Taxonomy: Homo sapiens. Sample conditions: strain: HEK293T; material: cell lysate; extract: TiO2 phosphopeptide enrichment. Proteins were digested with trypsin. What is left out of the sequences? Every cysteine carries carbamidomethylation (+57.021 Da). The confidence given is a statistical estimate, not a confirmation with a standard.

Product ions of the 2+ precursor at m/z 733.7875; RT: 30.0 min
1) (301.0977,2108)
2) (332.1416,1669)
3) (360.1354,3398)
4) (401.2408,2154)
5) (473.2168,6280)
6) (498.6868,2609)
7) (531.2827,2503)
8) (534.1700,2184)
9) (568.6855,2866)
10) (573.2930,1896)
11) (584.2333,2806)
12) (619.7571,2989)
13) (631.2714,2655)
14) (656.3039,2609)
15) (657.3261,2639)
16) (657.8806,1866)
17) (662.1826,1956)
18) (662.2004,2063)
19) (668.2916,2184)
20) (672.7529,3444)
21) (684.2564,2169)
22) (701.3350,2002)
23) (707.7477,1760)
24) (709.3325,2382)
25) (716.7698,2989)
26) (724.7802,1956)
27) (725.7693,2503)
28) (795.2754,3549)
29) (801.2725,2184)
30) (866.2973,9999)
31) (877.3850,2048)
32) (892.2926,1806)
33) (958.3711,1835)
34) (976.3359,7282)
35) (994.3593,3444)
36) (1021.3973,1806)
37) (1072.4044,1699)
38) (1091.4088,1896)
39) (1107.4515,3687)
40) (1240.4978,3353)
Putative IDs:
  NNMLQTMDY[+79.9663]EK, probability 0.90
Chemical formula: C57H92N15O24PS2
Monoisotopic mass: 1465.5619 Da
Error: -1.0 ppm
Matched intensity: 36%
Stretches of unproven order: T6-K11
Fragment assignments:
1) (301.0977,2108) <unknown>
2) (332.1416,1669) <a(3)>
3) (360.1354,3398) <b(3)>
4) (401.2408,2154) <unknown>
5) (473.2168,6280) <b(4)>
6) (498.6868,2609) <unknown>
7) (531.2827,2503) <unknown>
8) (534.1700,2184) <unknown>
9) (568.6855,2866) <unknown>
10) (573.2930,1896) <unknown>
11) (584.2333,2806) <unknown>
12) (619.7571,2989) <y(9)++>
13) (631.2714,2655) <unknown>
14) (656.3039,2609) <unknown>
15) (657.3261,2639) <unknown>
16) (657.8806,1866) <unknown>
17) (662.1826,1956) <unknown>
18) (662.2004,2063) <unknown>
19) (668.2916,2184) <unknown>
20) (672.7529,3444) <unknown>
21) (684.2564,2169) <unknown>
22) (701.3350,2002) <unknown>
23) (707.7477,1760) <unknown>
24) (709.3325,2382) <unknown>
25) (716.7698,2989) <unknown>
26) (724.7802,1956) <p-H2O++>
27) (725.7693,2503) <unknown>
28) (795.2754,3549) <unknown>
29) (801.2725,2184) <unknown>
30) (866.2973,9999) <y(6)>
31) (877.3850,2048) <unknown>
32) (892.2926,1806) <unknown>
33) (958.3711,1835) <unknown>
34) (976.3359,7282) <y(7)-H2O>
35) (994.3593,3444) <y(7)>
36) (1021.3973,1806) <unknown>
37) (1072.4044,1699) <unknown>
38) (1091.4088,1896) <unknown>
39) (1107.4515,3687) <y(8)>
40) (1240.4978,3353) <unknown>